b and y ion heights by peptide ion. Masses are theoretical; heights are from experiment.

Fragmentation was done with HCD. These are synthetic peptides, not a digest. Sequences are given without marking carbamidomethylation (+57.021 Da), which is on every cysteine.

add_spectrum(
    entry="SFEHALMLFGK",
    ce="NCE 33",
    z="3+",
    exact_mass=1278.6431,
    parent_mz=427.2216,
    ions=[(147.1128,33,"y1"),(176.1050,2,"y3^2+"),(204.1343,100,"y2"),(232.6470,2,"y4^2+"),(235.1077,8,"b2"),(251.1082,4,"b4^2+"),(286.6268,2,"b5^2+"),(298.1673,1,"y5^2+"),(351.2027,94,"y3"),(458.7573,35,"y8^2+"),(464.2867,42,"y4"),(501.2092,19,"b4"),(523.2786,5,"y9^2+"),(572.2463,39,"b5"),(595.3272,27,"y5"),(596.8128,5,"y10^2+"),(685.3304,28,"b6"),(708.4113,16,"y6"),(779.4484,26,"y7"),(816.3709,7,"b7"),(916.5073,4,"y8")]
)

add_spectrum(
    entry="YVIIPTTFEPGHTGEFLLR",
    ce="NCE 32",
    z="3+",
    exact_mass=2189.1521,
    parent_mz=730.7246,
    ions=[(175.1190,6,"y1"),(263.1390,100,"b2"),(288.2030,2,"y2"),(376.2231,52,"b3"),(486.7667,2,"y8^2+"),(489.3072,3,"b4"),(548.3555,5,"y4"),(563.8038,26,"y10^2+"),(628.3251,3,"y11^2+"),(701.8593,5,"y12^2+"),(734.4196,8,"y6"),(752.3832,12,"y13^2+"),(802.9070,8,"y14^2+"),(835.4672,12,"y7"),(851.4334,80,"y15^2+"),(907.9754,8,"y16^2+"),(964.5175,2,"y17^2+"),(972.5261,6,"y8"),(1029.5476,6,"y9"),(1064.5663,1,"b9"),(1126.6003,88,"y10"),(1255.6429,14,"y11"),(1402.7114,7,"y12"),(1503.7590,3,"y13"),(1604.8068,2,"y14"),(1701.8595,2,"y15")]
)

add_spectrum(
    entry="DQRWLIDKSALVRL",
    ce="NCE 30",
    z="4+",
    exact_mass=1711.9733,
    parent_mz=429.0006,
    ions=[(132.1019,5,"y1"),(288.2030,12,"y2"),(387.2714,44,"y3"),(393.7634,29,"y7^2+"),(400.1939,28,"b3"),(451.2769,54,"y8^2+"),(490.6365,14,"y12^3+"),(500.3555,34,"y4"),(507.8189,70,"y9^2+"),(564.3610,16,"y10^2+"),(571.3926,45,"y5"),(586.2732,26,"b4"),(658.4246,100,"y6"),(699.3573,13,"b5"),(786.5196,15,"y7"),(812.4413,8,"b6"),(901.5466,24,"y8")]
)